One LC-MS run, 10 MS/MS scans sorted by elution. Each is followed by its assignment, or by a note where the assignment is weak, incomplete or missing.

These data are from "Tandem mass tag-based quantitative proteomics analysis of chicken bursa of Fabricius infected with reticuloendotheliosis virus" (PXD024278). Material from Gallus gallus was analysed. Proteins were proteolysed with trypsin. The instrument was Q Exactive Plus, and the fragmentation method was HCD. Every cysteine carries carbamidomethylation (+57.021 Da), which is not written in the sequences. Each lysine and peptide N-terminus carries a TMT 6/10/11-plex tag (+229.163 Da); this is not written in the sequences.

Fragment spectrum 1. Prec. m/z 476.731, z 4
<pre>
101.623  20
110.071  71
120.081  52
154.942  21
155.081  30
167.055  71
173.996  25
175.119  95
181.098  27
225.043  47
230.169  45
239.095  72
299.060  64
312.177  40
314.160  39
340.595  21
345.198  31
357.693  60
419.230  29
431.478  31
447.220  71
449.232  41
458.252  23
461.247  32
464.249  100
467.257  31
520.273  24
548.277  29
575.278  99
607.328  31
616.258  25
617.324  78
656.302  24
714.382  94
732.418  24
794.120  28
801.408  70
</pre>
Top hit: GCQPGSTGESPPAHHR
Chance of being right: 99%
Residues the ladder does not order: G1-C2, P4-E9
Annotated peaks: b3 = 575.278 | y1 = 175.119 | y6 = 714.382 | y5 = 617.324 | imm. H = 110.071 | b2 = 447.220 | y7 = 801.408 | y6++ = 357.693 | intact tag = 230.169 | y3 = 449.232 | y2 = 312.177 | int(PG) = 155.081 | a2 = 419.230 | y4 = 520.273

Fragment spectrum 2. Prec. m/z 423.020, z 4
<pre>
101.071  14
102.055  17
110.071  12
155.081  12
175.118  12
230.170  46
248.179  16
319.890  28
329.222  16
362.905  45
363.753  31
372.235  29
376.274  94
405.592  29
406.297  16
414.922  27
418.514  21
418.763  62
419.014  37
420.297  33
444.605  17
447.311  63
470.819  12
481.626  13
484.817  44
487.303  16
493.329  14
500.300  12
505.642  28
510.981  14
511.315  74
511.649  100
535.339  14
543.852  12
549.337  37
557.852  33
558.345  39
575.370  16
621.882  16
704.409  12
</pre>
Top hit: RKLEEQAK
Chance of being right: 45%
Next best: none of these, 55%
Annotated peaks: y1 = 376.274 | y2 = 447.311 | parent-NH3++++ = 418.763 | intact tag = 230.170 | b4-NH3++ = 484.817 | y3-NH3 = 558.345 | b5-NH3++ = 549.337 | parent-NH3++++ 13C = 419.014 | b5++ = 557.852 | b3-NH3++ = 420.297 | b2-NH3++ = 363.753 | b5+++ = 372.235 | b6+++ = 414.922 | parent-H2O++++ = 418.514 | imm. E = 102.055 | y3 = 575.370 | b4+++ = 329.222 | b6++ = 621.882 | imm. Q = 101.071 | b4++ = 493.329 | y4 = 704.409

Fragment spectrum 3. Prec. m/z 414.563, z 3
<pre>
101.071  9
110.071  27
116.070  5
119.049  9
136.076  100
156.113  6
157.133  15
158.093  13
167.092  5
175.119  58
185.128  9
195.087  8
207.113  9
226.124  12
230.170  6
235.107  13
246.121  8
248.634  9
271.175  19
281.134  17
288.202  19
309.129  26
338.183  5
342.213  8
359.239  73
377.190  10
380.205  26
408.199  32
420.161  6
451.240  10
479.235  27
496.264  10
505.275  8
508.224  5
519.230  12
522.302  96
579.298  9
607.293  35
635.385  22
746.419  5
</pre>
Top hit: M[+15.9949]ETIIFSR
Chance of being right: 30%
Next best: none of these, 70%
Annotated peaks: y4 = 522.302 | y1 = 175.119 | b3 = 607.293 | y5 = 635.385 | y1-NH3 = 158.093 | a3 = 579.298 | y4-NH3 = 505.275 | intact tag = 230.170

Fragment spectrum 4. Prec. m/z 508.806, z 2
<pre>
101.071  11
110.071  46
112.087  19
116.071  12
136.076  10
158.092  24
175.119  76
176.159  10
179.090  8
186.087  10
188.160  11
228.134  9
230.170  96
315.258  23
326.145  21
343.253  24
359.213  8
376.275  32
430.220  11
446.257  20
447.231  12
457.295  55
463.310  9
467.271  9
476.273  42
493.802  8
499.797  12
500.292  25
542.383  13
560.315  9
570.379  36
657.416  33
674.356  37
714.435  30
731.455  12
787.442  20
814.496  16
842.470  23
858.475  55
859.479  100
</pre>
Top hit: LNISGQR
Chance of being right: 85%
Next best: none of these, 15%
Residues the ladder does not order: none
Annotated peaks: intact tag = 230.170 | y1 = 175.119 | b2 = 457.295 | y6 = 674.356 | b3 = 570.379 | b4 = 657.416 | b5 = 714.435 | parent-NH3++ = 500.292 | b1 = 343.253 | y1-NH3 = 158.092 | a1 = 315.258 | imm. R-NH3 = 112.087 | a3 = 542.383 | parent-H2O++ = 499.797 | y4 = 447.231 | imm. Q = 101.071 | y5 = 560.315

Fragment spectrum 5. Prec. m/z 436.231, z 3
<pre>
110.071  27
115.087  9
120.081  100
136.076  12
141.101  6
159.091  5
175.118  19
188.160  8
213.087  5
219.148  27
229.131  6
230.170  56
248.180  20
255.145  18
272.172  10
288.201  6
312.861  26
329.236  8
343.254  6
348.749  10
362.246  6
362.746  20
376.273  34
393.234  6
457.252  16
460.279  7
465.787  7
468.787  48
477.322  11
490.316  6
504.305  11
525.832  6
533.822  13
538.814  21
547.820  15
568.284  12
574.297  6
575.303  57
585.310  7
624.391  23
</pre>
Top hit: VMDFQANPR
Chance of being right: 95%
Residues the ladder does not order: A6-N7
Annotated peaks: imm. F = 120.081 | b3 = 575.303 | intact tag = 230.170 | y1 = 175.118 | y2-NH3 = 255.145 | y4 = 457.252 | y5-NH3 = 568.284 | y2 = 272.172 | b1 = 329.236 | y5 = 585.310 | b2 = 460.279 | y4++ = 229.131

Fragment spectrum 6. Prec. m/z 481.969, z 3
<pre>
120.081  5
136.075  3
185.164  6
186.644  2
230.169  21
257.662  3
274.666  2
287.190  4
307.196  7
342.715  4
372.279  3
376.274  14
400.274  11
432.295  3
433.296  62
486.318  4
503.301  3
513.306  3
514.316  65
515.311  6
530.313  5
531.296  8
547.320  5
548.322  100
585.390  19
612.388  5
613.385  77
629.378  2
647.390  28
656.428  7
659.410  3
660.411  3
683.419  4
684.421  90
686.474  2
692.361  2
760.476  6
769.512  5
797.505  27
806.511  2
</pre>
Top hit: GINVGIGEVK
Chance of being right: 65%
Next best: none of these, 35%
Annotated peaks: b4 = 613.385 | b3 = 514.316 | intact tag = 230.169 | a4 = 585.390 | y1 = 376.274 | b2 = 400.274 | b1 = 287.190 | a3 = 486.318 | a2 = 372.279

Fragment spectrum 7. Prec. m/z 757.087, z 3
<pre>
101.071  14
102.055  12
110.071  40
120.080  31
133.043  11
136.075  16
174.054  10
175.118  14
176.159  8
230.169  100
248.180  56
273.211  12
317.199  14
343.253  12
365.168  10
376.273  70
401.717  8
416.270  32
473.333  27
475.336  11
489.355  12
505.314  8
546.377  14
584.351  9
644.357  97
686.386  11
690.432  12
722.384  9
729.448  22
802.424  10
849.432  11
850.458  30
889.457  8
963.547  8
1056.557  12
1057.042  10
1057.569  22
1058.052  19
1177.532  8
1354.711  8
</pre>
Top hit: no confident match

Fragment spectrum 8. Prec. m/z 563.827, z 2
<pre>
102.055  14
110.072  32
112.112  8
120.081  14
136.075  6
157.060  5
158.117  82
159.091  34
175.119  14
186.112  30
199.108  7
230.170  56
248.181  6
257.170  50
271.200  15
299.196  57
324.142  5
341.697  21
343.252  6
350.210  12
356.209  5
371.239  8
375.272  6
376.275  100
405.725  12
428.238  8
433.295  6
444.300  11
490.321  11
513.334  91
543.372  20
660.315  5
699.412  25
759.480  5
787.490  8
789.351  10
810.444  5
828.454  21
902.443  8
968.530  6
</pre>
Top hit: not identified

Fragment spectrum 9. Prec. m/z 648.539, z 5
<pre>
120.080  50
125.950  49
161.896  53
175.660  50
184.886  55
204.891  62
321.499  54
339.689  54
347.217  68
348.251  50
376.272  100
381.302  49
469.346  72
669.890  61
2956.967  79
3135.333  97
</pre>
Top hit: no peptide assigned

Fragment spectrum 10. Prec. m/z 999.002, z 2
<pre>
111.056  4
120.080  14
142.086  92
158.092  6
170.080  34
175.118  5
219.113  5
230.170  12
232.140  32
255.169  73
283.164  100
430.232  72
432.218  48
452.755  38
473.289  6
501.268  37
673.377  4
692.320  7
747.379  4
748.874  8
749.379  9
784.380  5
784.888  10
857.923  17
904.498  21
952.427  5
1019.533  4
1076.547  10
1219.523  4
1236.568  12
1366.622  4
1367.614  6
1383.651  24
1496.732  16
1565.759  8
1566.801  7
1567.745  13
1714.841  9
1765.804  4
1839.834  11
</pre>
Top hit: unknown